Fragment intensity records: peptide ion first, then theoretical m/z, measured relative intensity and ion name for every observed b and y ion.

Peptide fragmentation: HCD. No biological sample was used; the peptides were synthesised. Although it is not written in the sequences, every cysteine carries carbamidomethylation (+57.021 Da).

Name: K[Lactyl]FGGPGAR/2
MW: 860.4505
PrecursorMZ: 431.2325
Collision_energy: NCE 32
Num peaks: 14
175.119 14 y1
200.619 1 y4 2+
229.130 3 y5 2+
246.156 1 y2
303.178 2 y3
348.192 7 b2
400.230 6 y4
405.213 5 b3
457.252 9 y5
462.235 1 b4
514.273 100 y6
559.287 1 b5
616.309 1 b6
661.342 45 y7

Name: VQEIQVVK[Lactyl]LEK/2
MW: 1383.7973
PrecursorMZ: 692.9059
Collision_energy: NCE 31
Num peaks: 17
147.113 3 y1
228.134 100 b2
276.155 2 y2
357.177 6 b3
389.239 2 y3
458.279 1 y7 2+
470.261 1 b4
589.356 4 y4
598.320 1 b5
688.424 3 y5
697.388 1 b6
787.492 3 y6
796.456 1 b7
915.551 5 y7
996.572 1 b8
1028.635 4 y8
1157.678 4 y9

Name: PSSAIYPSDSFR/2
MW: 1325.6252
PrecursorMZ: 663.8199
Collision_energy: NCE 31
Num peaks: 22
175.119 13 y1
185.092 30 b2
272.124 24 b3
322.187 1 y2
343.161 62 b4
354.669 6 y6 2+
409.219 26 y3
436.201 3 y7 2+
456.245 18 b5
524.246 2 y4
528.261 1 y9 2+
611.278 4 y5
615.293 1 y11 2+
619.309 8 b6
708.331 100 y6
716.361 2 b7
803.393 1 b8
871.394 87 y7
984.479 34 y8
1055.516 17 y9
1142.548 33 y10
1229.580 26 y11

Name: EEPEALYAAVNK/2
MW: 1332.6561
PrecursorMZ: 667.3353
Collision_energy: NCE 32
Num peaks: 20
147.113 79 y1
259.092 31 b2
261.156 66 y2
333.184 15 y6 2+
356.145 11 b3
360.224 34 y3
425.245 11 y8 2+
431.261 25 y4
485.188 7 b4
489.766 4 y9 2+
502.298 67 y5
538.293 91 y10 2+
556.225 21 b5
665.362 72 y6
669.309 10 b6
778.446 47 y7
849.483 100 y8
978.525 47 y9
1073.515 15 b10
1075.578 55 y10

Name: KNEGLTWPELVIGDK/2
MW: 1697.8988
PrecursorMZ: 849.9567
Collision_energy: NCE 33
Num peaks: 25
147.113 23 y1
243.145 11 b2
262.140 11 y2
319.161 46 y3
372.188 13 b3
429.209 3 b4
432.245 62 y4
531.314 23 y5
542.293 13 b5
634.338 10 b11 2+
643.341 7 b6
644.398 16 y6
773.440 4 y7
829.420 28 b7
870.493 100 y8
1055.516 17 b9
1056.572 34 y9
1157.620 37 y10
1168.600 15 b10
1267.668 13 b11
1270.704 7 y11
1327.726 18 y12
1380.752 7 b12
1456.768 10 y13
1570.811 11 y14